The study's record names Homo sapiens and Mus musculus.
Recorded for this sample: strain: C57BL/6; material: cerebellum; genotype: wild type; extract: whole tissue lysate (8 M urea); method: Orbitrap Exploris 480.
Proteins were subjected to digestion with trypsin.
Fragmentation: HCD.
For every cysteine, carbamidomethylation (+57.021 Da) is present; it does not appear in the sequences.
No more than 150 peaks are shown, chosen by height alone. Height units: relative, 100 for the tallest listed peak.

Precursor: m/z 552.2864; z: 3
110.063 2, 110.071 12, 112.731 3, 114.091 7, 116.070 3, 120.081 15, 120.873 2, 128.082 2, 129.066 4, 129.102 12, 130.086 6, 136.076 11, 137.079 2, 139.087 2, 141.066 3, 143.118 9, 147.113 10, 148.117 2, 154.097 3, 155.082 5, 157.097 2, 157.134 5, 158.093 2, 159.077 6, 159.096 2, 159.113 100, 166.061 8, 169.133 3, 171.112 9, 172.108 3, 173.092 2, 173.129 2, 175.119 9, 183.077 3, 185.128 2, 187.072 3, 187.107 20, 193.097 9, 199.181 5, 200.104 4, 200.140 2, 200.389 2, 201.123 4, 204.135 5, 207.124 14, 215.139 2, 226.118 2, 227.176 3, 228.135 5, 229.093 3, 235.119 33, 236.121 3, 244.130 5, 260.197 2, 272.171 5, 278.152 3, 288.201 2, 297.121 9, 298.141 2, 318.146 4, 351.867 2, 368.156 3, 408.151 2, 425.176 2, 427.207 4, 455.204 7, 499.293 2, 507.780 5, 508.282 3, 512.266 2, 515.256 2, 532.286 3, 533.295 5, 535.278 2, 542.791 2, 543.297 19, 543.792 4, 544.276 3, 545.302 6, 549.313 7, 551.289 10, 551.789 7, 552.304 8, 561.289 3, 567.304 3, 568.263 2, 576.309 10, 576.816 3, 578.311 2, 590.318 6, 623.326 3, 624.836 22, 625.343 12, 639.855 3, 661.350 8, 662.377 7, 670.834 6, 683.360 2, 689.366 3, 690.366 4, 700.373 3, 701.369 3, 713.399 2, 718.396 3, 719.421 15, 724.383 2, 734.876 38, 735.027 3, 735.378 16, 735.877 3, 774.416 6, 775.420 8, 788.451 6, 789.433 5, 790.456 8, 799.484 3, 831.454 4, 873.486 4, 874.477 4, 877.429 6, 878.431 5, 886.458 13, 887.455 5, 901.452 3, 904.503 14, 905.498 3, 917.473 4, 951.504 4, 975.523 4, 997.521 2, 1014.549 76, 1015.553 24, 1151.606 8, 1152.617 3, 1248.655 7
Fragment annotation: y1 +K 147.113; y5 788.451; y7 +PE 1014.549; y7^2+ 507.780; y8 +H 1151.606; y8^2+ 576.309; y9 +P 1248.655; y9^2+ 624.836; y11^2+ +GY 734.876; b2 +SV 187.107; b3 +G 244.130; y1-H2O 129.102; y1-NH3 130.086; y7-NH3 997.521; y8-H2O^2+ 567.304; b3-H2O 226.118; a2 159.113; VG internal 157.097; PH-CO internal 207.124; PH internal 235.119; GYP internal 318.146; GYPH internal 455.204; immonium H 110.071; immonium Y 136.076; immonium Y iso1 137.079; y1 iso1 148.117; PH internal iso1 236.121; y7^2+ iso1 508.282; y8^2+ iso1 576.816; y9^2+ iso1 625.343; y11^2+ iso1 735.378; y11^2+ iso2 735.877; y7 iso1 1015.553; y8 iso1 1152.617
Best hit: SVGYPHPEWIWRK
Certainty: very high
PTMs: none; Molecular formula: C80H111N21O18; Calculated mass: 1653.8416 Da; Bonds covered: 7 of 12; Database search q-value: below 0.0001; Protein match: Neuroplastin (Nptn, P97300); Protein's organism: Mus musculus; Order not shown by the fragments: S1-V2, P7-E8, W9-R12